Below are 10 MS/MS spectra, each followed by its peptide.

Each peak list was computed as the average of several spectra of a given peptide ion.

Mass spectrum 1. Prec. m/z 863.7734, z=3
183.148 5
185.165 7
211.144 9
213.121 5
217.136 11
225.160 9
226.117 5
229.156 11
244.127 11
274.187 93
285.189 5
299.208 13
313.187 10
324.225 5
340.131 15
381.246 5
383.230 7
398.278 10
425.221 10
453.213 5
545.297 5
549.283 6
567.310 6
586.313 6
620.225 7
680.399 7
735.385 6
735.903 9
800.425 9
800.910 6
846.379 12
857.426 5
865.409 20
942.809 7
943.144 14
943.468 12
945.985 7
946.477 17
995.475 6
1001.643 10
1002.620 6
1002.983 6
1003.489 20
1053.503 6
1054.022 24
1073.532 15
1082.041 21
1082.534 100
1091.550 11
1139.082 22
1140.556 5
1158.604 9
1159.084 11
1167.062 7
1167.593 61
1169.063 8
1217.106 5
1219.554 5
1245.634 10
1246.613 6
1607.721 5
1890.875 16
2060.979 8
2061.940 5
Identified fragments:
m/z 1082.53: y18 2+
m/z 274.19: y2
m/z 1167.59: y20 2+
m/z 1054.02: y17 2+
m/z 1139.08: y19 2+
m/z 1003.49: y16 2+
m/z 946.48: y15 2+
m/z 1073.53: y18-H2O 2+
m/z 1159.08: y20-NH3 2+
m/z 1245.63: y22 2+
m/z 313.19: b4
m/z 735.90: y12 2+
m/z 800.43: y13 2+
m/z 1158.60: b21 2+
m/z 586.31: y10 2+
m/z 1217.11: y21 2+
m/z 545.30: y5
Putative peptide: VGVGLGTNYEEWLRQN[Deamidated]VQGVDVR 98%
Share of listed intensity explained: 52%

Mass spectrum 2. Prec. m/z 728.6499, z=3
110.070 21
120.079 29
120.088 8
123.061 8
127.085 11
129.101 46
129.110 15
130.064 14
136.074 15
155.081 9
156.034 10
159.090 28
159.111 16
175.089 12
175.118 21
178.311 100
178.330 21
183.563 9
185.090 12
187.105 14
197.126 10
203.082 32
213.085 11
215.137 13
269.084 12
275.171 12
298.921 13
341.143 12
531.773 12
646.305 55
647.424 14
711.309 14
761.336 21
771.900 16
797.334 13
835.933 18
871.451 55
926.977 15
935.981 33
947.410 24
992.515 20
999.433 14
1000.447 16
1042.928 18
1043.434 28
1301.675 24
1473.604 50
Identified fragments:
m/z 646.31: y5
m/z 1473.60: y12
m/z 159.09: imm W
m/z 1043.43: y17 2+ iso1
m/z 947.41: y8
m/z 110.07: imm H
m/z 761.34: y6
m/z 175.12: y1
m/z 1042.93: y17 2+
m/z 159.11: a2
m/z 129.11: imm R
m/z 711.31: b6
m/z 999.43: y16 2+
m/z 187.11: b2
m/z 797.33: y13-NH3 2+
m/z 341.14: internal PEN
Putative peptide: VSNSWHPENWGEDGPWMR 90%
Share of listed intensity explained: 37%

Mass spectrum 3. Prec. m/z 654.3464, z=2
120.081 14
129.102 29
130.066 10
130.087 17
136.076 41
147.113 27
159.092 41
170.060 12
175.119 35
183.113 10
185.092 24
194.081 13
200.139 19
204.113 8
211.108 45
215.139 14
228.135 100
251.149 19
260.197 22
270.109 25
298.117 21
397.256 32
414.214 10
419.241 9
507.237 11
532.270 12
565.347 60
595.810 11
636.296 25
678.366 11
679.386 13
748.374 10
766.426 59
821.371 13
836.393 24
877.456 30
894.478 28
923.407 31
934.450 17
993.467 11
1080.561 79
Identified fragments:
m/z 228.14: b2
m/z 1080.56: y9
m/z 565.35: y5
m/z 766.43: y7
m/z 211.11: b2-NH3
m/z 159.09: imm W
m/z 397.26: y3
m/z 877.46: y8-NH3
m/z 129.10: y1-H2O
m/z 894.48: y8
m/z 147.11: y1
m/z 260.20: y2
m/z 200.14: a2
m/z 251.15: internal HL
m/z 130.09: y1-NH3
m/z 679.39: y6
m/z 532.27: y9-NH3 2+
m/z 595.81: y10-H2O 2+
m/z 414.21: b3
m/z 419.24: internal PAHL
Putative peptide: VQWQSNPAHLK 99%
Share of listed intensity explained: 64%

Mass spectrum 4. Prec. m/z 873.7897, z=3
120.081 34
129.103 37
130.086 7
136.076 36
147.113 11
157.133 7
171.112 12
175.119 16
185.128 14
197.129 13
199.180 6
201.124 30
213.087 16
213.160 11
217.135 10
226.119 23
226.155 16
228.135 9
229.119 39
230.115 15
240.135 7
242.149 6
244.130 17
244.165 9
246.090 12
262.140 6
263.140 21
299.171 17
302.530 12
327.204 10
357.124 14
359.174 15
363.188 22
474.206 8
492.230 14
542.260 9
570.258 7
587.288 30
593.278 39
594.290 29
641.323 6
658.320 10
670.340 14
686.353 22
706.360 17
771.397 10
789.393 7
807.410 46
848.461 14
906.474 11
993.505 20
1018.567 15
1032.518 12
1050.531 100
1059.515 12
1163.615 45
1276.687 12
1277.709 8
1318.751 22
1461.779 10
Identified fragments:
m/z 1050.53: y10
m/z 807.41: y7
m/z 1163.62: y11
m/z 229.12: b2
m/z 593.28: y5
m/z 129.10: y1-H2O
m/z 587.29: b5
m/z 201.12: a2
m/z 594.29: y5 iso1
m/z 686.35: b6
m/z 363.19: y3
m/z 993.51: y9
m/z 244.13: y2-H2O
m/z 299.17: internal GQL
m/z 706.36: y6
m/z 359.17: internal MNL
m/z 492.23: y4
m/z 246.09: internal MN
m/z 1059.52: b10
m/z 1276.69: y12
m/z 171.11: internal IG
m/z 1032.52: y10-H2O
m/z 147.11: y1
m/z 213.16: internal LV
m/z 906.47: y8
m/z 1461.78: y14
m/z 327.20: internal NLV
m/z 228.14: internal NL
m/z 474.21: b4
m/z 1277.71: y12 iso1
m/z 570.26: b5-NH3
m/z 789.39: y7-H2O
m/z 130.09: y1-NH3
m/z 242.15: internal QL
m/z 262.14: y2
Putative peptide: VEMNLVTSQGVGQLIGSVTITETDK 99%
Share of listed intensity explained: 66%

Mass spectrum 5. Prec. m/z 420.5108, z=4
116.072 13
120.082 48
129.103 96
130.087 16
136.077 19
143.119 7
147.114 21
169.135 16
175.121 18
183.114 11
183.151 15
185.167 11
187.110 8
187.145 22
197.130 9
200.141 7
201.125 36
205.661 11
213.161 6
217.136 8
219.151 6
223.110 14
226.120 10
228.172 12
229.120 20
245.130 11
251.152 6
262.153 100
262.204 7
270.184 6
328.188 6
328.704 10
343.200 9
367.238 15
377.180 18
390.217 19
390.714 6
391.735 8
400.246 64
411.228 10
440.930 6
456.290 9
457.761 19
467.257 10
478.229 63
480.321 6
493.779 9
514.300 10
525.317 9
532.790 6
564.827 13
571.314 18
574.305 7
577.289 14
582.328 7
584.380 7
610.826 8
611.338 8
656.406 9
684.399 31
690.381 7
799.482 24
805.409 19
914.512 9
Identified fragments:
m/z 129.10: y1-H2O
m/z 400.25: y7 2+
m/z 799.48: y7
m/z 147.11: y1
m/z 457.76: y8 2+
m/z 130.09: y1-NH3
m/z 564.83: y10 2+
m/z 228.17: b2
m/z 514.30: y9 2+
m/z 914.51: y8
m/z 525.32: internal PVRTA
m/z 343.20: y9 3+
m/z 391.74: y7-NH3 2+
Putative peptide: VKLPLTLDPVRTAQK 90%
Share of listed intensity explained: 29%

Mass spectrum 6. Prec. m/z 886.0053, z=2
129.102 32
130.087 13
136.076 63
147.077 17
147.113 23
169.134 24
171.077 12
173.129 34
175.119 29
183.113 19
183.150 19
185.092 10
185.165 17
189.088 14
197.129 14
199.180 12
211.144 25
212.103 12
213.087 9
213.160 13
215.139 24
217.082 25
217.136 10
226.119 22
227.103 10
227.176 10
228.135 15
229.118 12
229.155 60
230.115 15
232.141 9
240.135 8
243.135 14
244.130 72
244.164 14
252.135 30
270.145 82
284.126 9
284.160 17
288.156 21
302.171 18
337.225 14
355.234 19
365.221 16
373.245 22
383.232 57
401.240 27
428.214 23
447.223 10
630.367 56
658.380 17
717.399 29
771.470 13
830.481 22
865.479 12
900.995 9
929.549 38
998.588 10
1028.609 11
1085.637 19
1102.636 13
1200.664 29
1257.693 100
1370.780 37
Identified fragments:
m/z 1257.69: y13
m/z 270.15: b3-H2O
m/z 383.23: b4-H2O
m/z 630.37: y6
m/z 929.55: y9
m/z 1370.78: y14
m/z 173.13: a2
m/z 129.10: y1-H2O
m/z 717.40: y7
m/z 1200.66: y12
m/z 401.24: b4
m/z 147.11: y1
m/z 830.48: y8
m/z 373.25: a4
m/z 288.16: b3
m/z 1085.64: y11
m/z 183.11: b2-H2O
m/z 302.17: internal TSI
m/z 185.17: internal VL-CO
m/z 284.16: internal TSI-H2O
m/z 189.09: internal TS
m/z 213.16: internal VL
m/z 130.09: y1-NH3
m/z 199.18: internal II-CO
m/z 171.08: internal TS-H2O
m/z 1028.61: y10
m/z 227.18: internal II
m/z 185.09: internal SP
m/z 240.14: internal PAA
Putative peptide: VTSIIGN[Deamidated]GVVLSPAALMK 99%
Share of listed intensity explained: 53%

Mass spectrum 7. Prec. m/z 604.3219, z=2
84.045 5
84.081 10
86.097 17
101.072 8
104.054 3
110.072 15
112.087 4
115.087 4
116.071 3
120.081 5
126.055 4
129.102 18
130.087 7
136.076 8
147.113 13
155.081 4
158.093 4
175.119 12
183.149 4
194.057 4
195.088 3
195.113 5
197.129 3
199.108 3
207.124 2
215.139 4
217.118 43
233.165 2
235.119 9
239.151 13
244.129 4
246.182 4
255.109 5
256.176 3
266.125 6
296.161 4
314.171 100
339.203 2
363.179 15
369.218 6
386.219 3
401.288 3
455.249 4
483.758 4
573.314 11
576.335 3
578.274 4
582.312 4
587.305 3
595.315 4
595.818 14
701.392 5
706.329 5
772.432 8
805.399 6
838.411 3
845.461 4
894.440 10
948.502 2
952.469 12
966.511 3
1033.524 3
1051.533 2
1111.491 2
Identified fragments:
m/z 363.18: y3
m/z 239.15: b2-NH3
m/z 175.12: y1
m/z 952.47: y8
m/z 101.07: imm Q
m/z 805.40: y7
m/z 706.33: y6
m/z 120.08: imm F
m/z 84.05: imm Q-NH3
m/z 578.27: y5
m/z 112.09: imm R-NH3
m/z 595.32: prec-H2O 2+
m/z 158.09: y1-NH3
m/z 845.46: b7
m/z 256.18: b2
m/z 386.22: b3-NH3
m/z 104.05: imm M
m/z 1033.52: b9
Putative peptide: VRFVQTNMGR 99%
Share of listed intensity explained: 22%

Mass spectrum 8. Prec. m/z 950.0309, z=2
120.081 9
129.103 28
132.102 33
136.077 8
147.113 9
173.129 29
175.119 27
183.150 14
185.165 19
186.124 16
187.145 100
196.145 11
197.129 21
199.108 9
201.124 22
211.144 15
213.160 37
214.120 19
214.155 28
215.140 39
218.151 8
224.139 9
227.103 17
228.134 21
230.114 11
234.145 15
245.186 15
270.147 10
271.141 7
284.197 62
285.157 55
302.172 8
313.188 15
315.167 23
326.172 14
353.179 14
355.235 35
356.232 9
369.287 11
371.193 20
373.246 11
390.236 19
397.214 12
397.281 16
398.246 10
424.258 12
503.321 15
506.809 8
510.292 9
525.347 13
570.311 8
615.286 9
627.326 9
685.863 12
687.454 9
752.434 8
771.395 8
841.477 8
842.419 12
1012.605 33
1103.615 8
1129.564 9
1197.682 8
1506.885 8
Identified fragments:
m/z 284.20: b3
m/z 213.16: b2
m/z 355.24: y3-H2O
m/z 132.10: y1
m/z 185.17: a2
m/z 397.28: b4
m/z 245.19: y2
m/z 525.35: b5
m/z 373.25: y3
m/z 369.29: a4
m/z 356.23: y3-H2O iso1
m/z 841.48: b9
m/z 752.43: b8-H2O
Putative peptide: VLALQSSAAGSATNVGVQIL 90%
Share of listed intensity explained: 24%

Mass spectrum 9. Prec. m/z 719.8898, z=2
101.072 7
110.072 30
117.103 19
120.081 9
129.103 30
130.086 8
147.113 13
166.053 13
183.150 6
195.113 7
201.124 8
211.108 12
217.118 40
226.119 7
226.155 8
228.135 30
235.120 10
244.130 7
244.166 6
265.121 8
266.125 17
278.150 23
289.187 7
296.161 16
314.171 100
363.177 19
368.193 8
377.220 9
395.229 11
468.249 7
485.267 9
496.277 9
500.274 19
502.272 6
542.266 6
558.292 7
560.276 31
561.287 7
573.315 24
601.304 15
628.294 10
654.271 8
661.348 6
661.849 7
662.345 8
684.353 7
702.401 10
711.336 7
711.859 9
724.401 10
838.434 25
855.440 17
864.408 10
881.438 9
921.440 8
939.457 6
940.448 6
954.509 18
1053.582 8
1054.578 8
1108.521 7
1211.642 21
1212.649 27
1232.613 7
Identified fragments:
m/z 129.10: y1-H2O
m/z 228.14: b2
m/z 1212.65: y12 iso1
m/z 1211.64: y12
m/z 954.51: y9
m/z 855.44: y8
m/z 147.11: y1
m/z 211.11: b2-NH3
m/z 724.40: y7
m/z 120.08: imm F
m/z 485.27: b5
m/z 368.19: b4-H2O
m/z 662.35: y13-NH3 2+ iso1
m/z 1054.58: y10 iso1
m/z 1053.58: y10
m/z 130.09: y1-NH3
m/z 661.85: y13-NH3 2+
m/z 468.25: b5-NH3
m/z 101.07: imm Q
m/z 661.35: y13-H2O 2+
Putative peptide: VQGTVVMFSASGKK 90%
Share of listed intensity explained: 30%

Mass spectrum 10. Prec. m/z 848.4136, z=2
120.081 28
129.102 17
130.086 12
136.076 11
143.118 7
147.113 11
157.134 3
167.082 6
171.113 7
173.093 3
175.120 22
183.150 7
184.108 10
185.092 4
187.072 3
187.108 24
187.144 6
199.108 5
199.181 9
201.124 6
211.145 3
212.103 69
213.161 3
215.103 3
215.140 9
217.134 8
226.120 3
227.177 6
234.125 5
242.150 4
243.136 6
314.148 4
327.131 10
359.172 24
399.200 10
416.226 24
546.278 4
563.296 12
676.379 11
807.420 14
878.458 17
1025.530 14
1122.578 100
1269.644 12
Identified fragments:
m/z 1122.58: y10
m/z 120.08: imm F
m/z 416.23: y4
m/z 187.11: a2
m/z 175.12: y1
m/z 878.46: y8
m/z 1025.53: y9
m/z 807.42: y7
m/z 1269.64: y11
m/z 563.30: y5
m/z 676.38: y6
m/z 399.20: y4-NH3
m/z 215.10: b2
Putative peptide: VDPN[Deamidated]FPFAMLFPGSR 99%
Share of listed intensity explained: 50%

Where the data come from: Sample: Escherichia coli. The data were collected using HCD fragmentation.